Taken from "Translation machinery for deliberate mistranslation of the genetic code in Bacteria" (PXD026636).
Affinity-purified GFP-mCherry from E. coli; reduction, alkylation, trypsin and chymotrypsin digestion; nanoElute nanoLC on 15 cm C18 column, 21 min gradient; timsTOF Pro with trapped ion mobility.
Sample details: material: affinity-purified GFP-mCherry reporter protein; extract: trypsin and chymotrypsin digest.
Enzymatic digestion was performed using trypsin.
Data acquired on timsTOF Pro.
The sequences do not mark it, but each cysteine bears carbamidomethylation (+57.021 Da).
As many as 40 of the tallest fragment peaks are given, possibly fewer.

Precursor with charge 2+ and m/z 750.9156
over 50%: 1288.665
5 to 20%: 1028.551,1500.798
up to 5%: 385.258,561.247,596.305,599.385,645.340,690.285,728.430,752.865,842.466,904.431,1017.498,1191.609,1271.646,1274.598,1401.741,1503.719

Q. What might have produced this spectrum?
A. VIPYWNETILPR
Certainty: very high
Also possible: -

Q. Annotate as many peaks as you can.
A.
y3: 385.258
y5: 599.385
y6: 728.430
y7: 842.466
y8: 1028.551
y9: 1191.609
y9²⁺: 596.305
y10: 1288.665
y11: 1401.741
y10-NH3: 1271.646
internal-PYWN: 561.247
internal-PYWNE: 690.285

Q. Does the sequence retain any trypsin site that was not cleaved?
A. Missed sites: 0.

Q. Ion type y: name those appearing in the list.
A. y3, y5, y6, y7, y8, y9, y10 and y11.

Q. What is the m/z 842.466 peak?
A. m/z 842.466 represents y7, namely the last 7 residues (NETILPR), charge 1+.